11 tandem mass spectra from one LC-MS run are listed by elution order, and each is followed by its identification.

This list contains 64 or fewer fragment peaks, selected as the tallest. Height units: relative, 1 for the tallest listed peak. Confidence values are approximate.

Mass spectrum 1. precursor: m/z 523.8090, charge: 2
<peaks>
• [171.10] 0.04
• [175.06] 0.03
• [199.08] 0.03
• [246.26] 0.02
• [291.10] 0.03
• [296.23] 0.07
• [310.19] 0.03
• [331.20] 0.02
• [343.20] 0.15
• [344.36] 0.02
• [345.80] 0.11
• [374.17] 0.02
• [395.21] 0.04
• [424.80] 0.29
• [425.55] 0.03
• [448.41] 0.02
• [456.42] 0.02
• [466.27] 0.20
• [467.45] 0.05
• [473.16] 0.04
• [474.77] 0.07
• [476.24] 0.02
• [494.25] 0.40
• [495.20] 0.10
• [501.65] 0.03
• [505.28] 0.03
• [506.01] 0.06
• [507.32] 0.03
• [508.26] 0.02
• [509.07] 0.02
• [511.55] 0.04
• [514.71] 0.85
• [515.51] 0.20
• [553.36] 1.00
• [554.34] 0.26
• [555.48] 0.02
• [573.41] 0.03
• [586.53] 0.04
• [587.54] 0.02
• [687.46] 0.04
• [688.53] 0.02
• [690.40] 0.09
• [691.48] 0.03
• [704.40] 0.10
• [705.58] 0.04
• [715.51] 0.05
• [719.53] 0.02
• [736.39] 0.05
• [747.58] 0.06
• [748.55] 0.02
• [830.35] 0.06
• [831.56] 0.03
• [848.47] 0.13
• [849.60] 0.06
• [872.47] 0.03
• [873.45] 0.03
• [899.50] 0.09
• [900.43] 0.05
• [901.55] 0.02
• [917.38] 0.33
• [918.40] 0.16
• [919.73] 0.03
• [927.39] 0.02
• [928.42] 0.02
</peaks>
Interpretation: VVTGHPIPAR 99%
Molecular formula: C47H79N15O12; Theoretical neutral mass: 1045.6033 Da; Precursor error: +0.2 ppm; Bond coverage: 7 of 9; Species: Thermaerobacillus caldiproteolyticus; Observed mass: 1045.603 Da
Ions assigned: 175.06 -> y1 | 343.20 -> y3 | 456.42 -> y4 | 553.36 -> y5 | 690.40 -> y6 | 345.80 -> y6++ | 374.17 -> y7++ | 848.47 -> y8 | 424.80 -> y8++ | 199.08 -> b2 | 494.25 -> b5 | 704.40 -> b7 | 872.47 -> b9 | 476.24 -> b5-H2O | 573.41 -> b6-H2O | 171.10 -> a2 | 466.27 -> a5 | 514.71 -> precursor-H2O++ | 495.20 -> b5 iso1 | 554.34 -> y5 iso1 | 691.48 -> y6 iso1 | 705.58 -> b7 iso1 | 849.60 -> y8 iso1

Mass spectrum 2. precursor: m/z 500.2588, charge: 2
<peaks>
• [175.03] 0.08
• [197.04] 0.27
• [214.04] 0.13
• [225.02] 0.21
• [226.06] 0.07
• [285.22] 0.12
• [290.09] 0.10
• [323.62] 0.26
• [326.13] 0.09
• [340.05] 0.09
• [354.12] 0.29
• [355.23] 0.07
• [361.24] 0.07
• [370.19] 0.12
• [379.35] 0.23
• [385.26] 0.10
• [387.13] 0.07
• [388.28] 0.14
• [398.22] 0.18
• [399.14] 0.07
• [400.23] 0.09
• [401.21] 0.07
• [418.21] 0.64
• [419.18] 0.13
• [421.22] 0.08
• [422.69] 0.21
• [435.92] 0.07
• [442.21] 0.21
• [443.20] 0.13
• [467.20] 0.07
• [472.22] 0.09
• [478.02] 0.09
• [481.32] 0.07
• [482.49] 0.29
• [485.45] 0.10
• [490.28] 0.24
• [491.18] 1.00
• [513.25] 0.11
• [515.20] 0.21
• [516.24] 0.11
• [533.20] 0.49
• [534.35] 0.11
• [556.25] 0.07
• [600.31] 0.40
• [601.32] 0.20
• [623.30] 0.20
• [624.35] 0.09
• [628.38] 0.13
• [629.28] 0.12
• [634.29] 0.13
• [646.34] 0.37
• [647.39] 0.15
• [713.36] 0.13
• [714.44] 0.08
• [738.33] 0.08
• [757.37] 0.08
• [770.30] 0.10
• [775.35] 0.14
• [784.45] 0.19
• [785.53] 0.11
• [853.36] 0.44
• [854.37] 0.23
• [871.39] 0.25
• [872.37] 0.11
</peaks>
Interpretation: (-17.03)-QLELDRDK 99%
Molecular formula: C42H70N12O16; Theoretical neutral mass: 998.5033 Da; Precursor error: -0.2 ppm; Bond coverage: 6 of 7; Species: Thermaerobacillus caldiproteolyticus; Observed mass: 998.503 Da
Ions assigned: 418.21 -> y3 | 533.20 -> y4 | 646.34 -> y5 | 323.62 -> y5++ | 775.35 -> y6 | 388.28 -> y6++ | 225.02 -> b2 | 354.12 -> b3 | 467.20 -> b4 | 738.33 -> b6 | 853.36 -> b7 | 400.23 -> y3-H2O | 515.20 -> y4-H2O | 757.37 -> y6-H2O | 871.39 -> y7-NH3 | 197.04 -> a2 | 326.13 -> a3 | 491.18 -> precursor-H2O++ | 355.23 -> b3 iso1 | 419.18 -> y3 iso1 | 534.35 -> y4 iso1 | 647.39 -> y5 iso1 | 854.37 -> b7 iso1 | 872.37 -> y7-NH3 iso1

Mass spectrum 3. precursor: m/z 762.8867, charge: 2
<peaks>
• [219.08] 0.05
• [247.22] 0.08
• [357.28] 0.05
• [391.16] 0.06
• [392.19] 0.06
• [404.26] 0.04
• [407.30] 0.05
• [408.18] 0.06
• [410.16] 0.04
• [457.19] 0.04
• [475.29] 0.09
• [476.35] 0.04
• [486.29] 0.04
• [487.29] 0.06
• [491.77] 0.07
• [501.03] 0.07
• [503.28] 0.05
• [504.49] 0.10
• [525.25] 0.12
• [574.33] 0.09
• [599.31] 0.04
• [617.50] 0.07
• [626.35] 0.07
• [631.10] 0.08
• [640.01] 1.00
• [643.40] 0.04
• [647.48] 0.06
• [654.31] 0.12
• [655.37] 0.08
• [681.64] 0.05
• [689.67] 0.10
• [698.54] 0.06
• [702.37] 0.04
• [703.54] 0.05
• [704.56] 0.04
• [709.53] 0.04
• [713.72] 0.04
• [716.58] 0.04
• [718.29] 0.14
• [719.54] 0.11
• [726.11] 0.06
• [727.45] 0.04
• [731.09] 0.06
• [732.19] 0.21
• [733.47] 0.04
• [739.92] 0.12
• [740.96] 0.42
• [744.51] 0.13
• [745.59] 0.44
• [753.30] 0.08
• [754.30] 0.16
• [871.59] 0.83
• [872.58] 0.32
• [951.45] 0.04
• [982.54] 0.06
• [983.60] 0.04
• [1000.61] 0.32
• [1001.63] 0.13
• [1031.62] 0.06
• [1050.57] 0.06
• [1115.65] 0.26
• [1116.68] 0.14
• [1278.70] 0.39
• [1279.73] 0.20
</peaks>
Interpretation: FVYDEPAEVAKEK 99%
Molecular formula: C70H105N15O23; Theoretical neutral mass: 1523.7508 Da; Precursor error: +5.3 ppm; Bond coverage: 9 of 12; Species: Thermaerobacillus caldiproteolyticus; Observed mass: 1523.759 Da
Ions assigned: 404.26 -> y3 | 475.29 -> y4 | 574.33 -> y5 | 703.54 -> y6 | 871.59 -> y8 | 1000.61 -> y9 | 501.03 -> y9++ | 1115.65 -> y10 | 1278.70 -> y11 | 640.01 -> y11++ | 689.67 -> y12++ | 247.22 -> b2 | 410.16 -> b3 | 525.25 -> b4 | 654.31 -> b5 | 951.45 -> b8 | 1050.57 -> b9 | 982.54 -> y9-H2O | 392.19 -> b3-H2O | 733.47 -> b6-H2O | 626.35 -> a5 | 872.58 -> y8 iso1 | 1001.63 -> y9 iso1 | 1116.68 -> y10 iso1 | 1279.73 -> y11 iso1

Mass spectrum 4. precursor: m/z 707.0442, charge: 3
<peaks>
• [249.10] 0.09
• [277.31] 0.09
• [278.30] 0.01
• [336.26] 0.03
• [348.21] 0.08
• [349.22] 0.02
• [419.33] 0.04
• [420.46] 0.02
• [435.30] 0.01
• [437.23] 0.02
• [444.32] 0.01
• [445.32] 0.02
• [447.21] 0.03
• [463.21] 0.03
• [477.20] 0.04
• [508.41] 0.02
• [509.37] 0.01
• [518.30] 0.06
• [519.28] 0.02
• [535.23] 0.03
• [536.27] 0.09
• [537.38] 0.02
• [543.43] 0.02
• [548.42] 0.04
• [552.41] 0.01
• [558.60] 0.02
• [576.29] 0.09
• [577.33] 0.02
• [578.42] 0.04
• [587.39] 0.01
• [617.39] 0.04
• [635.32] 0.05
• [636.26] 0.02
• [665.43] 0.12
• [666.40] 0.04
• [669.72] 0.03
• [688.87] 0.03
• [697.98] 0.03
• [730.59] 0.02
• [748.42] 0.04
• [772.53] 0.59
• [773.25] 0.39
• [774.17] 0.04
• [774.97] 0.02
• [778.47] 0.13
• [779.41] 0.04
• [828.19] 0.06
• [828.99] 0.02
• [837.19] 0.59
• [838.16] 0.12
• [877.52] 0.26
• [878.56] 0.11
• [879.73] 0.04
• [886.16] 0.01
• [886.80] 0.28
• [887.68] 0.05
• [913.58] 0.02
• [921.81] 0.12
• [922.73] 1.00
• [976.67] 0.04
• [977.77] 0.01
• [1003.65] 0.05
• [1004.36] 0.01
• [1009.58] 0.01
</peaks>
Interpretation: IYAVEPADSPVLSGGKPGPHK 90%
Molecular formula: C96H151N25O29; Theoretical neutral mass: 2118.1110 Da; Precursor error: -0.1 ppm; Bond coverage: 6 of 20; Species: Thermaerobacillus caldiproteolyticus; Observed mass: 2118.111 Da
Ions assigned: 535.23 -> y5 | 772.53 -> y16++ | 837.19 -> y17++ | 886.80 -> y18++ | 921.81 -> y19++ | 1003.65 -> y20++ | 277.31 -> b2 | 348.21 -> b3 | 447.21 -> b4 | 576.29 -> b5 | 518.30 -> y5-NH3 | 877.52 -> y18-H2O++ | 249.10 -> a2 | 519.28 -> y5-NH3 iso1 | 577.33 -> b5 iso1

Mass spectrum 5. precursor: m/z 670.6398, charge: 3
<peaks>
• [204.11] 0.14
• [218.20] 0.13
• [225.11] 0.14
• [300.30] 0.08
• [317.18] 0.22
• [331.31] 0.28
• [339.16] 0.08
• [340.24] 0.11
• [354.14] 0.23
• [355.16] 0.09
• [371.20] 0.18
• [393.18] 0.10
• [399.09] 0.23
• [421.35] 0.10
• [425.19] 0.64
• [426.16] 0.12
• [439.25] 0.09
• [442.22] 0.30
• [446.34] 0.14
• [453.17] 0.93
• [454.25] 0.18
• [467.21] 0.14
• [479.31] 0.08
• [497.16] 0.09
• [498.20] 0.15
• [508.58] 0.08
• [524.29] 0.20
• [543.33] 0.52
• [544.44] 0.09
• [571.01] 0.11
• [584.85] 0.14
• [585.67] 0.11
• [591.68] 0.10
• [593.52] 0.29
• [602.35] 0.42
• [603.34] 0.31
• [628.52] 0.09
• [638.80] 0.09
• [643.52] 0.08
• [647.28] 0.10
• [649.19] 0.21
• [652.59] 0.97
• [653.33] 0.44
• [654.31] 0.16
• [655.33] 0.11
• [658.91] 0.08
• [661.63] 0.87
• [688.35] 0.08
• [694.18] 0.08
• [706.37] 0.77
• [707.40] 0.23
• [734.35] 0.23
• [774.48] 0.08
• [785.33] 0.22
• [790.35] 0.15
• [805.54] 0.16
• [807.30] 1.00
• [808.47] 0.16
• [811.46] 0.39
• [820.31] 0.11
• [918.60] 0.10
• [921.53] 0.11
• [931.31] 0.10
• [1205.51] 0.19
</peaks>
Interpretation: C(+57.02)SGQM(+15.99)NIPDGEVYTAPVR 90%
Molecular formula: C83H132N24O30S2; Theoretical neutral mass: 2008.8983 Da; Precursor error: -0.3 ppm; Bond coverage: 8 of 17; Species: Thermaerobacillus caldiproteolyticus; Observed mass: 2008.898 Da
Ions assigned: 371.20 -> y3 | 442.22 -> y4 | 543.33 -> y5 | 706.37 -> y6 | 805.54 -> y7 | 602.35 -> y11++ | 658.91 -> y12++ | 694.18 -> b6 | 807.30 -> b7 | 1205.51 -> b11 | 652.59 -> b12++ | 734.35 -> b13++ | 820.31 -> b15++ | 918.60 -> b17++ | 425.19 -> y4-NH3 | 688.35 -> y6-H2O | 811.46 -> b15-H2O++ | 426.16 -> y4-NH3 iso1 | 544.44 -> y5 iso1 | 707.40 -> y6 iso1 | 808.47 -> b7 iso1

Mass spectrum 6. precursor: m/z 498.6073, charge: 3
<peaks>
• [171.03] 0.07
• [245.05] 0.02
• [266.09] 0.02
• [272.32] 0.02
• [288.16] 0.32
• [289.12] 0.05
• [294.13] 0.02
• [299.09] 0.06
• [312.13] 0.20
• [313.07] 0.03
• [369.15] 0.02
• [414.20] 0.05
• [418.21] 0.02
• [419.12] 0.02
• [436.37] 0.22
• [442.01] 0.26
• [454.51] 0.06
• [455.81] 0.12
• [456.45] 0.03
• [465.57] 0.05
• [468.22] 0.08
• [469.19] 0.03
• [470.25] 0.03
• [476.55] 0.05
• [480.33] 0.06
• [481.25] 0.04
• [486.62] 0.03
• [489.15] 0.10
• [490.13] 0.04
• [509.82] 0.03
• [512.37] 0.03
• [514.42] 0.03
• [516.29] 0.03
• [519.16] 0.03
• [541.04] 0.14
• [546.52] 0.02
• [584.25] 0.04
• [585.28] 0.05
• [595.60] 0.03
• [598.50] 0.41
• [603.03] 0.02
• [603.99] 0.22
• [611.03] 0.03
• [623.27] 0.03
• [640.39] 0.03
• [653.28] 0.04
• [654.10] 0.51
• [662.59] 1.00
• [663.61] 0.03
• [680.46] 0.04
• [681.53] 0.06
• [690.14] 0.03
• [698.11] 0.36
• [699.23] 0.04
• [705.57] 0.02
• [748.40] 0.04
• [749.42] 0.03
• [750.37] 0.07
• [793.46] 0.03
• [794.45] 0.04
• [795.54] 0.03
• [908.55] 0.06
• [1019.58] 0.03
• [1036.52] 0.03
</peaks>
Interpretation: VAQDGISAHVLDLR 99%
Molecular formula: C64H108N20O21; Theoretical neutral mass: 1492.7998 Da; Precursor error: +0.2 ppm; Bond coverage: 8 of 13; Species: Thermaerobacillus caldiproteolyticus; Observed mass: 1492.800 Da
Ions assigned: 288.16 -> y2 | 516.29 -> y4 | 455.81 -> y8++ | 512.37 -> y9++ | 541.04 -> y10++ | 598.50 -> y11++ | 662.59 -> y12++ | 442.01 -> y12+++ | 698.11 -> y13++ | 171.03 -> b2 | 299.09 -> b3 | 414.20 -> b4 | 584.25 -> b6 | 603.99 -> b12++ | 436.37 -> y12-NH3+++ or y12-H2O+++

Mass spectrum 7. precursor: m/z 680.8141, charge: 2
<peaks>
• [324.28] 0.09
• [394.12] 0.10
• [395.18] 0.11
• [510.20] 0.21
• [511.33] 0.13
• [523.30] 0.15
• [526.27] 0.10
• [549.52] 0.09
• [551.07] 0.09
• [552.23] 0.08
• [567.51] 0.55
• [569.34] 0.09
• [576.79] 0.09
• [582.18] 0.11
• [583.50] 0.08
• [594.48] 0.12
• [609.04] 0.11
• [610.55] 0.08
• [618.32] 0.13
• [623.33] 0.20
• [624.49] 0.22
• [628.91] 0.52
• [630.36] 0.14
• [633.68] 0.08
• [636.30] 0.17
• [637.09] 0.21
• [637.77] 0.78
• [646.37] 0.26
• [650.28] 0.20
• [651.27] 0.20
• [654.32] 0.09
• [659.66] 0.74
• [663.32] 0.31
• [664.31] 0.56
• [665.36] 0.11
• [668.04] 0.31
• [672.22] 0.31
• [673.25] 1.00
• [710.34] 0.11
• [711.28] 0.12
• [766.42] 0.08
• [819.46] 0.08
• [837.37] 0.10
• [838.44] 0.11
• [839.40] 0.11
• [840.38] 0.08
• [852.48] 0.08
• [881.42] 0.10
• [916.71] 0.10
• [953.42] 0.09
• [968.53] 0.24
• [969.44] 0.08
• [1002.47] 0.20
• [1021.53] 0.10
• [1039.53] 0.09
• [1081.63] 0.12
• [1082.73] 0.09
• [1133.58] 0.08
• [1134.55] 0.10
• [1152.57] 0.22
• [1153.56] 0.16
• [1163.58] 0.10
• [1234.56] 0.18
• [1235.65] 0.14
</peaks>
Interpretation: DIMYQSLGYDR 90%
Molecular formula: C59H89N15O20S; Theoretical neutral mass: 1359.6129 Da; Precursor error: +0.5 ppm; Bond coverage: 4 of 10; Species: Thermaerobacillus caldiproteolyticus; Observed mass: 1359.614 Da
Ions assigned: 510.20 -> y4 | 623.33 -> y5 | 710.34 -> y6 | 838.44 -> y7 | 523.30 -> b4 | 672.22 -> precursor-H2O++

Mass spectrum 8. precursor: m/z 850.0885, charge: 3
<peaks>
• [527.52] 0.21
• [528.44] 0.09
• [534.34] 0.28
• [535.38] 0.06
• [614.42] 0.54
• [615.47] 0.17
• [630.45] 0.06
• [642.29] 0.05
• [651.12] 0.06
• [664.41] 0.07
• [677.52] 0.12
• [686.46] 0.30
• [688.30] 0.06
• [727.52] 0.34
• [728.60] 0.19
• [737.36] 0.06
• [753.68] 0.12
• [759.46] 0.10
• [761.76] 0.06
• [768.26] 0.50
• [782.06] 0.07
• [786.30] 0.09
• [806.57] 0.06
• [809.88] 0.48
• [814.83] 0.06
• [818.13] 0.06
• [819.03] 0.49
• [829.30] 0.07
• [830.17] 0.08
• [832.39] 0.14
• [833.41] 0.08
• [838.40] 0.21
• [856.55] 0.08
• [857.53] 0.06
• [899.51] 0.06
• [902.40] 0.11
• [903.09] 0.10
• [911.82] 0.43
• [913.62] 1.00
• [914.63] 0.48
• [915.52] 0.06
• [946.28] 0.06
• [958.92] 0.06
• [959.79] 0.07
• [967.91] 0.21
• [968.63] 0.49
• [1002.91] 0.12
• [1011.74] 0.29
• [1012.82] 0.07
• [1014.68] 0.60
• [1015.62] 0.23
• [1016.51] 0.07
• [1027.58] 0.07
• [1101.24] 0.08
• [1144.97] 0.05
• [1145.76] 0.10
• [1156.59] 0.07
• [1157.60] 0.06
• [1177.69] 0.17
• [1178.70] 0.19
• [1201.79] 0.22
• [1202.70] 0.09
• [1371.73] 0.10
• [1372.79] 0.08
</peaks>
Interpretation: IGAQNMHFQESGAYTGEISPVALK 99%
Molecular formula: C112H174N30O36S; Theoretical neutral mass: 2547.2428 Da; Precursor error: +0.4 ppm; Bond coverage: 11 of 23; Species: Thermaerobacillus caldiproteolyticus; Observed mass: 2547.244 Da
Ions assigned: 527.52 -> y5 | 614.42 -> y6 | 727.52 -> y7 | 856.55 -> y8 | 913.62 -> y9 | 1014.68 -> y10 | 1177.69 -> y11 | 761.76 -> y15++ | 899.51 -> b8 | 1027.58 -> b9 | 1156.59 -> b10 | 1371.73 -> b13 | 686.46 -> b13++ | 768.26 -> b14++ | 911.82 -> b17++ | 1011.74 -> b19++ | 1201.79 -> b23++ | 677.52 -> b13-H2O++ | 902.40 -> b17-H2O++ | 967.91 -> b18++ or y18++ | 528.44 -> y5 iso1 | 615.47 -> y6 iso1 | 728.60 -> y7 iso1 | 914.63 -> y9 iso1 | 1015.62 -> y10 iso1 | 1157.60 -> b10 iso1 | 1372.79 -> b13 iso1

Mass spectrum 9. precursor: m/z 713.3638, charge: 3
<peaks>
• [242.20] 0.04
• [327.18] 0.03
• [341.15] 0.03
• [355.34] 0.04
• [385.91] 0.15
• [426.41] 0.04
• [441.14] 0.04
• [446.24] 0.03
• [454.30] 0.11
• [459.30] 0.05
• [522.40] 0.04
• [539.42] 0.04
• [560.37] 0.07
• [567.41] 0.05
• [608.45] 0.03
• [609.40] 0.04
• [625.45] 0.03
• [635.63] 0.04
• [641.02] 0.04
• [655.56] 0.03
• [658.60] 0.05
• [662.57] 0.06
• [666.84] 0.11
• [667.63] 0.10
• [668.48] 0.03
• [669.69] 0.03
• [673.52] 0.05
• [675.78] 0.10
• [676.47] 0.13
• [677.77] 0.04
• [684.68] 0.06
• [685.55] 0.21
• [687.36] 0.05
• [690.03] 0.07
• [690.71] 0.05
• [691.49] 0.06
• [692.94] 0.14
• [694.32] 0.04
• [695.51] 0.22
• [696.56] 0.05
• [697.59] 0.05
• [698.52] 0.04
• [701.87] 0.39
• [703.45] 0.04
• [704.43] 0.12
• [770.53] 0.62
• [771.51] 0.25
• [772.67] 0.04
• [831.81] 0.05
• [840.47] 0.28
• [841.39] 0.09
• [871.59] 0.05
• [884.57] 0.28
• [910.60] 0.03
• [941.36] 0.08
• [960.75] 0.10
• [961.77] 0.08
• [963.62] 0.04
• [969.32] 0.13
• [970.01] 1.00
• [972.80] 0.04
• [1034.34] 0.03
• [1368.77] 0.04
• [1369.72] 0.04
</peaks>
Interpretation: AEGNSPFGYKDTTPLAQLTK 99%
Molecular formula: C95H148N24O32; Theoretical neutral mass: 2137.0691 Da; Precursor error: +0.2 ppm; Bond coverage: 8 of 19; Species: Thermaerobacillus caldiproteolyticus; Observed mass: 2137.070 Da
Ions assigned: 560.37 -> y5 | 673.52 -> y6 | 770.53 -> y7 | 385.91 -> y7++ | 871.59 -> y8 | 608.45 -> y11++ | 840.47 -> y15++ | 969.32 -> y18++ | 459.30 -> b5 | 703.45 -> b7 | 1368.77 -> b13 | 960.75 -> y18-H2O++ | 441.14 -> b5-H2O | 675.78 -> b13-H2O++ | 771.51 -> y7 iso1 | 1369.72 -> b13 iso1

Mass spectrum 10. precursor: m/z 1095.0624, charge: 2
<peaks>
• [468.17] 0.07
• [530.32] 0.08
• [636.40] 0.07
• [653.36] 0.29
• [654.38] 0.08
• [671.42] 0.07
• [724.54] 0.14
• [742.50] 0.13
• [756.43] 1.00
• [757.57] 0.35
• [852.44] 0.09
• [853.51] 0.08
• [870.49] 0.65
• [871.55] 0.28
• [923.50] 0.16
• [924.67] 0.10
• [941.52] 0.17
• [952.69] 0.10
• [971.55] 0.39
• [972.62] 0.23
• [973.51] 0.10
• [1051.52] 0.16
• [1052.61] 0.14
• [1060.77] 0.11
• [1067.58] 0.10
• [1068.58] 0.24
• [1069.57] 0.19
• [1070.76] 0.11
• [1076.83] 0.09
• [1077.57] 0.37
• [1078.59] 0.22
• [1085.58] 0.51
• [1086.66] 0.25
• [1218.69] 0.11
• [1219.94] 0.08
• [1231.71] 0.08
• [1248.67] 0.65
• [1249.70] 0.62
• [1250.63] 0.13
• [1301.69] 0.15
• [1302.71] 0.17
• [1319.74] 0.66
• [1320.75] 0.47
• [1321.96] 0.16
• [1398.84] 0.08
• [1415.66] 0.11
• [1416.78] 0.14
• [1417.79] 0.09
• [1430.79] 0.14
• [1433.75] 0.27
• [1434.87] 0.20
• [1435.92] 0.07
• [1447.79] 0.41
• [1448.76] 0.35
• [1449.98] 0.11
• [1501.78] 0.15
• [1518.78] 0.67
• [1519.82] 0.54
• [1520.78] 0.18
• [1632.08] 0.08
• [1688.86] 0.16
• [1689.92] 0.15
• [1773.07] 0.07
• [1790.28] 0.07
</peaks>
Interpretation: GQTLTGIAQAYNTNPEEIIR 99%
Molecular formula: C94H153N27O33; Theoretical neutral mass: 2188.1124 Da; Precursor error: -1.0 ppm; Bond coverage: 8 of 19; Species: Thermaerobacillus caldiproteolyticus; Observed mass: 2188.110 Da
Ions assigned: 756.43 -> y6 | 971.55 -> y8 | 1085.58 -> y9 | 1248.67 -> y10 | 1319.74 -> y11 | 1447.79 -> y12 | 1518.78 -> y13 | 1688.86 -> y15 | 671.42 -> b7 | 742.50 -> b8 | 941.52 -> b10 | 1218.69 -> b12 | 1433.75 -> b14 | 1067.58 -> y9-H2O | 1068.58 -> y9-NH3 | 1231.71 -> y10-NH3 | 1430.79 -> y12-NH3 | 1501.78 -> y13-NH3 | 1773.07 -> y16-NH3 | 653.36 -> b7-H2O | 923.50 -> b10-H2O | 1415.66 -> b14-H2O | 1416.78 -> b14-NH3 | 724.54 -> y12++ or b8-H2O | 852.44 -> b9-H2O or y7-H2O | 870.49 -> y7 or b9 | 1301.69 -> b13-H2O or y11-H2O | 1302.71 -> b13-NH3 or y11-NH3 | 757.57 -> y6 iso1 | 924.67 -> b10-H2O iso1 | 972.62 -> y8 iso1 | 1069.57 -> y9-NH3 iso1 | 1086.66 -> y9 iso1 | 1249.70 -> y10 iso1 | 1320.75 -> y11 iso1 | 1417.79 -> b14-NH3 iso1 | 1434.87 -> b14 iso1 | 1448.76 -> y12 iso1 | 1519.82 -> y13 iso1 | 1689.92 -> y15 iso1

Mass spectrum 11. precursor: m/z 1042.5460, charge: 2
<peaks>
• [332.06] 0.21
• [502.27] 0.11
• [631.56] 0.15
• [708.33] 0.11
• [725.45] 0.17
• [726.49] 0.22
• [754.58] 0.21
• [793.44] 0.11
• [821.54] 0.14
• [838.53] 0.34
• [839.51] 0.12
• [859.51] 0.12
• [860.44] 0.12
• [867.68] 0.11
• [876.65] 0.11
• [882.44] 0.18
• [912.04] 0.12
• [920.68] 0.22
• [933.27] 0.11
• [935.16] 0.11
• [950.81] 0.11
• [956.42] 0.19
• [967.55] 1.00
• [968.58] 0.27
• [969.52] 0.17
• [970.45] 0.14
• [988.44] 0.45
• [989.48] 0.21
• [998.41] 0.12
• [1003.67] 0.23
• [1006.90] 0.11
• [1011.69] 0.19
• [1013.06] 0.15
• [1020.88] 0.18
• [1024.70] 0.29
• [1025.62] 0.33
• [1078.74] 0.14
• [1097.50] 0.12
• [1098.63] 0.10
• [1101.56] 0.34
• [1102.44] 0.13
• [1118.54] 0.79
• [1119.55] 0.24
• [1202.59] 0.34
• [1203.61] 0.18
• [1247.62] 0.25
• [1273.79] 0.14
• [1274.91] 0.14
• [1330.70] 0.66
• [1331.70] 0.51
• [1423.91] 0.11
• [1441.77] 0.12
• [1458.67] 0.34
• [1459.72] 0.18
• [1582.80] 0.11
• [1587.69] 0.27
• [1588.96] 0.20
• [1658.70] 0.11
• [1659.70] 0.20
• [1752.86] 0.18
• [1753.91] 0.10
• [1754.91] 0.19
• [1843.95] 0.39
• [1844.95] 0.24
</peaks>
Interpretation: IAGALAEQGATLEEVEAVANK 99%
Molecular formula: C89H150N24O33; Theoretical neutral mass: 2083.0797 Da; Precursor error: -1.1 ppm; Bond coverage: 10 of 20; Species: Thermaerobacillus caldiproteolyticus; Observed mass: 2083.077 Da
Ions assigned: 332.06 -> y3 | 502.27 -> y5 | 859.51 -> y8 | 988.44 -> y9 | 1101.56 -> y10 | 1202.59 -> y11 | 1330.70 -> y13 | 1458.67 -> y14 | 1587.69 -> y15 | 1658.70 -> y16 | 882.44 -> b10 | 1582.80 -> b16 | 1752.86 -> b18 | 793.44 -> b9-H2O | 989.48 -> y9 iso1 | 1102.44 -> y10 iso1 | 1203.61 -> y11 iso1 | 1331.70 -> y13 iso1 | 1459.72 -> y14 iso1 | 1753.91 -> b18 iso1

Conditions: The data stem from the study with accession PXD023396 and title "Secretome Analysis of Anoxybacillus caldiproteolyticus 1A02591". The biological source of the sample is Thermaerobacillus caldiproteolyticus. The sample: strain: 1A02591; material: culture supernatant (secretome); medium: casein medium (0.3% casein, 0.2% yeast extract, artificial seawater, pH 7.5); time: 12 h growth at 55°C; extract: TCA/acetone precipitated proteins, trypsin digest; genome: JAEILW000000000. Proteolysis: trypsin. The measurements used LTQ Orbitrap Elite as the mass spectrometer and CID for fragmentation. The fragment scans are low resolution (about ±0.5 m/z).